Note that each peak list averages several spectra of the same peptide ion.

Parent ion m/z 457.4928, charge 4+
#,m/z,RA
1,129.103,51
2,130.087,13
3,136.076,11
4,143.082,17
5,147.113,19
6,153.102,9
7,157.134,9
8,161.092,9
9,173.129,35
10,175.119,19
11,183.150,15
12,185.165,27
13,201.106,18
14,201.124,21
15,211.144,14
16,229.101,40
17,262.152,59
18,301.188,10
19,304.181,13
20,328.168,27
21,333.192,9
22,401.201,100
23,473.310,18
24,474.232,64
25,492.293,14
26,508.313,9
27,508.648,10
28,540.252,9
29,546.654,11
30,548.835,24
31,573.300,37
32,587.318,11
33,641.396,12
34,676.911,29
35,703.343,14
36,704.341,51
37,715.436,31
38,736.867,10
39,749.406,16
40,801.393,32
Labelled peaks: 129.10 [y1-H2O]; 130.09 [y1-NH3]; 143.08 [b2]; 147.11 [y1]; 704.34 [b7-H2O]; 736.87 [y13²⁺]; 749.41 [y7]
Peptide call: AALVDHDN[Deamidated]IKSTDISVK, probability 90%
Modified residues: deamidation on N8; Calculated monoisotopic mass: 1825.9422 Da; Intensity explained: 19%; Cleavages seen: 4 of 16; Protein: Osmotically-inducible protein Y (osmY, P0AFH8); Position in protein: 65-81; Organism: Escherichia coli

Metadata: The analysed material came from Escherichia coli. Acquired with HCD fragmentation.